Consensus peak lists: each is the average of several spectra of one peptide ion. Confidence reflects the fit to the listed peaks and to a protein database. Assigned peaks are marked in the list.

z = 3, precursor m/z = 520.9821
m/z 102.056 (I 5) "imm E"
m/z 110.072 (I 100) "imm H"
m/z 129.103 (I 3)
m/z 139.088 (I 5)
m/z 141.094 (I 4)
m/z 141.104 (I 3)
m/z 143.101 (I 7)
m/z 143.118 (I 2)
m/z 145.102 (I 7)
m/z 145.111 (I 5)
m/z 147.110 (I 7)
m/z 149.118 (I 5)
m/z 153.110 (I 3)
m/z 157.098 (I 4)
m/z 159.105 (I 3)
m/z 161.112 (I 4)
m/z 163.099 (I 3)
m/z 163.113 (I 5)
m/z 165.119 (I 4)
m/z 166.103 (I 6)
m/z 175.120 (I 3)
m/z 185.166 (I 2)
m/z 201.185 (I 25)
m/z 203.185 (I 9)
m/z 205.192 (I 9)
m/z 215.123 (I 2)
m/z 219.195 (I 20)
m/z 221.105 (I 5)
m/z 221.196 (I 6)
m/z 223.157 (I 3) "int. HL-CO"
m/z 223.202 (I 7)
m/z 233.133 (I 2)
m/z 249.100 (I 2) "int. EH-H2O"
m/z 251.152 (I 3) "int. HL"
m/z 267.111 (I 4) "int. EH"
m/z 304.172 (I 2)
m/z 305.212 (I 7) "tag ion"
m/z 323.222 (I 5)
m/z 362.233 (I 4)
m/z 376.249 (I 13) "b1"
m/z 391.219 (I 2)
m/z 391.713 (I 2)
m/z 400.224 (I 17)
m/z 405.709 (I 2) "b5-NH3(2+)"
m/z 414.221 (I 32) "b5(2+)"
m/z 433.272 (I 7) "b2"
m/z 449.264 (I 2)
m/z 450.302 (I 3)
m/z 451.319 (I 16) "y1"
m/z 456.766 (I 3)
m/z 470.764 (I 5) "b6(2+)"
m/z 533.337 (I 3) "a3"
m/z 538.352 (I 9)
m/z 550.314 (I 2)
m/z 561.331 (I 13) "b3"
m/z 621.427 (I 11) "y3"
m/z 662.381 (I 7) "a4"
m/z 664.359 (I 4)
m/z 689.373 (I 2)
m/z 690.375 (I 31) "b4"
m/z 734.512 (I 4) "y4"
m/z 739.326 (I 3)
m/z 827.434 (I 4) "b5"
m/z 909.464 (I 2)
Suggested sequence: [iTRAQ8plex]-AGQEHLVAK[iTRAQ8plex] (99%)
PTMs: an iTRAQ 8-plex tag on the N-terminus and an iTRAQ 8-plex tag on K9
Formula: C55[13C]14H117N19[15N]2O19
Calculated mass: 1559.9245 Da
Matched intensity: 54%
Protein: Leucine--tRNA ligase (leuS, P07813)
Residues: 829-837

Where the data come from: Material from Escherichia coli was analysed. Acquired with HCD fragmentation.